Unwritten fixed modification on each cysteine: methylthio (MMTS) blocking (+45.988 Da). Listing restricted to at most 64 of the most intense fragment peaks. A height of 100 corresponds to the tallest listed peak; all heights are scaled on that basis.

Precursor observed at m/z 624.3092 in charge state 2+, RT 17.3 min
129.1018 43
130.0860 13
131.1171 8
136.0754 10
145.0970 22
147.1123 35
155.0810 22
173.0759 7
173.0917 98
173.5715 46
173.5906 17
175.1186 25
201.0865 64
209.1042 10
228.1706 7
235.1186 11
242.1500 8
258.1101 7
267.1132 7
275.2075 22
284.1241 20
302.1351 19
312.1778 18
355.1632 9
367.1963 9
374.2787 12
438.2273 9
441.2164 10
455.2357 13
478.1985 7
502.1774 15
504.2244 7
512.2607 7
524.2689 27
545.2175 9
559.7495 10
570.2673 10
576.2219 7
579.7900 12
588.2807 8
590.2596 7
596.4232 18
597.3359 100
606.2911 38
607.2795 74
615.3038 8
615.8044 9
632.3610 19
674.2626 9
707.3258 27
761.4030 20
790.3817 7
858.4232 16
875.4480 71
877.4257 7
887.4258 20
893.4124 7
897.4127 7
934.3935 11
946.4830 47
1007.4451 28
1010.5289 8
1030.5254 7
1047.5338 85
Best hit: AETANEEEVKK
Confidence in the match: 99%
PTMs: none | Monoisotopic mass: 1246.6041 Da | Mass error: -0.2 ppm | Share of listed intensity explained: 50% | Cleavages seen: 8 of 10 | Species: Mus musculus | Cleavage: one end was not made by the enzyme | Residues the ladder does not order: A1-E2
Identified fragments: [(173.0917, "a2"), (1047.5338, "y9"), (875.4480, "y7"), (201.0865, "b2"), (946.4830, "y8"), (129.1018, "y1-18"), (147.1123, "y1"), (524.2689, "y9^2"), (275.2075, "y2"), (284.1241, "b3-18"), (761.4030, "y6"), (302.1351, "b3"), (632.3610, "y5"), (858.4232, "y7-17"), (502.1774, "internal-NEEE"), (130.0860, "y1-17"), (579.7900, "y10-18^2"), (374.2787, "y3"), (615.8044, "p-18^2 iso1"), (438.2273, "y7^2"), (355.1632, "b4-18"), (615.3038, "p-18^2"), (228.1706, "internal-VK")]

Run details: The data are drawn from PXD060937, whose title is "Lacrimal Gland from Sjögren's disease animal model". The sample originates from Mus musculus. Conditions of this sample: material: lacrimal gland; strain: NOR/LtJ (NOD-derived); health: Sjögren's disease model (dry eye); time: 38 weeks of age; extract: urea lysate, S-Trap tryptic digest. Digestion of the proteins employed trypsin. Peptides were fragmented with HCD and the spectra were recorded on Orbitrap Fusion ETD.